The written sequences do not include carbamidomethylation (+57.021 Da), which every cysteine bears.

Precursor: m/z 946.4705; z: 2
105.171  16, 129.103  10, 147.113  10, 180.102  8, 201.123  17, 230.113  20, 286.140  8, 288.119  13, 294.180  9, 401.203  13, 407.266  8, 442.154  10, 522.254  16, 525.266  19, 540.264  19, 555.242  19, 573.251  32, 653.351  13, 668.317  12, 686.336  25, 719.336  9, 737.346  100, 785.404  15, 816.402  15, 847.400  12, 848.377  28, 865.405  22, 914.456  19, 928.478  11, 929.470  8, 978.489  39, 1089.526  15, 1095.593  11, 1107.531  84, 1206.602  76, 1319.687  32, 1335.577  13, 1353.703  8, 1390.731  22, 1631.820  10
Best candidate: GDISEALVEIQPDGSFSK (confidence 0.98)
PTMs: none
Mass error: +2.8 ppm
Explained intensity: 73%
Bonds covered: 10 of 17
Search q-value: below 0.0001
Observed mass: 1890.926 Da
Order not fixed by the main ion series: G1-I3, S4-E5, P12-D13, G14-S17
What each peak is: 737.346 y7, 1107.531 y10, 1206.602 y11, 978.489 y9, 1319.687 y12, 573.251 b6, 848.377 y8-NH3, 686.336 b7, 865.405 y8, 1390.731 y13, 555.242 b6-H2O, 525.266 y5, 201.123 int IS, 1089.526 y10-H2O, 785.404 b8, 288.119 int SEA, 401.203 int ISEA, 847.400 y8-H2O, 129.103 y1-H2O, 147.113 y1, 719.336 y7-H2O, 286.140 b3

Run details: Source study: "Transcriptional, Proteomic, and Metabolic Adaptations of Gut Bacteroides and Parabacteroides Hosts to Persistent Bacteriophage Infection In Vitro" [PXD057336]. Digested with trypsin. MS2 spectra: HCD, acquired on Orbitrap Exploris 480.